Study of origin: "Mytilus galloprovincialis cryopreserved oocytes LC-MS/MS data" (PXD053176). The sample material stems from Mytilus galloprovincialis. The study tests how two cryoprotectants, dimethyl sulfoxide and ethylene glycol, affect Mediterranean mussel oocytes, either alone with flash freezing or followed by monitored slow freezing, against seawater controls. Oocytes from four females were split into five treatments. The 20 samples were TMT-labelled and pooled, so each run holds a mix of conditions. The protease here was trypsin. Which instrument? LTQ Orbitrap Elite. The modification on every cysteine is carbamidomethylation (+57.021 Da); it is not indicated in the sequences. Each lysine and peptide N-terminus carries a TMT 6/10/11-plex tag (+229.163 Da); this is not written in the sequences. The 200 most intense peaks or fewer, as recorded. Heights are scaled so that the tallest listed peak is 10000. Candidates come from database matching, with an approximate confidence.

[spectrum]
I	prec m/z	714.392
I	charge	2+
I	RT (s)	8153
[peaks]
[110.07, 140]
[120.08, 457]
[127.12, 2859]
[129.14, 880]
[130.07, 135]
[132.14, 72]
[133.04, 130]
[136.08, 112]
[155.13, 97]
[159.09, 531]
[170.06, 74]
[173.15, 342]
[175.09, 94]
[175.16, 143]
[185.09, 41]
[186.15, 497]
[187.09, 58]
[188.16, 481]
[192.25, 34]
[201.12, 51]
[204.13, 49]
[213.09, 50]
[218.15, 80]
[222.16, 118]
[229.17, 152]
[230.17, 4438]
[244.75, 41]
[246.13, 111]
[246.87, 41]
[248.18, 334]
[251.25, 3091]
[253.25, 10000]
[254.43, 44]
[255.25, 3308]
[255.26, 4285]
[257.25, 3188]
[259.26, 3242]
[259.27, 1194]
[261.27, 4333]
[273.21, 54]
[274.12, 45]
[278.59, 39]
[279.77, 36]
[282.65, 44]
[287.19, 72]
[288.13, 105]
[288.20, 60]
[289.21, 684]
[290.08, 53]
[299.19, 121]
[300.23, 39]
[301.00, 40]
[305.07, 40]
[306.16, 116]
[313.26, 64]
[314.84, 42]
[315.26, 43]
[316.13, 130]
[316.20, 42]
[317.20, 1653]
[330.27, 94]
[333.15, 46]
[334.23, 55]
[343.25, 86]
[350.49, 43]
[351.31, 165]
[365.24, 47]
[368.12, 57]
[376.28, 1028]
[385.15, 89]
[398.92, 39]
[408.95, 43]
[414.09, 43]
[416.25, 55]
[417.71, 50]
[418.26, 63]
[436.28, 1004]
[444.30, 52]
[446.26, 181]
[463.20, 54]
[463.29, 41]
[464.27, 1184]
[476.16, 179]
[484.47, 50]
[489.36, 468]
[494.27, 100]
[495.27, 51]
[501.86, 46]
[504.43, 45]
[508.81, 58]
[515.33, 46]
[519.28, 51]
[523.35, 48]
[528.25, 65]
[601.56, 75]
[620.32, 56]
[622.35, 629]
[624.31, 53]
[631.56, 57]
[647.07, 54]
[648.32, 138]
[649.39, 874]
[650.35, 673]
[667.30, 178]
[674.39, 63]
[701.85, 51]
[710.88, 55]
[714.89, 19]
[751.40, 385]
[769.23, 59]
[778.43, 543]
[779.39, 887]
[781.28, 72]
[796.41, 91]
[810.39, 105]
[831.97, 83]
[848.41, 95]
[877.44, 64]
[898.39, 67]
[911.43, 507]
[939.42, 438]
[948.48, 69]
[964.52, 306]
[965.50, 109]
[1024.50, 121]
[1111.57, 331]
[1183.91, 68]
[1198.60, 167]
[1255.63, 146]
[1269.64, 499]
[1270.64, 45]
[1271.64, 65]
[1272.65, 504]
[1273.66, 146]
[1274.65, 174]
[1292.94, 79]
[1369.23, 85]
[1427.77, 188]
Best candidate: SFWECLK (99%)
Mods: only the fixed ones
Molecular formula: C61[13C]8H104N12[15N]2O16S
Calculated monoisotopic mass: 1426.7685 Da
Bond coverage: 6 of 6
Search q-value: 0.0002
Labelled peaks:
m/z 120.08: Imm-F
m/z 127.12: reporter ion
m/z 129.14: reporter ion
m/z 133.04: Imm-C(cam)
m/z 159.09: Imm-W
m/z 230.17: intact tag
m/z 289.21: a1
m/z 317.20: b1
m/z 376.28: y1
m/z 436.28: a2
m/z 446.26: b2-H2O
m/z 463.20: FWE internal
m/z 464.27: b2
m/z 476.16: WEC internal
m/z 489.36: y2
m/z 622.35: a3
m/z 649.39: y3
m/z 650.35: b3
m/z 751.40: a4
m/z 778.43: y4
m/z 779.39: b4
m/z 911.43: a5
m/z 939.42: b5
m/z 964.52: y5
m/z 1111.57: y6
m/z 1427.77: parent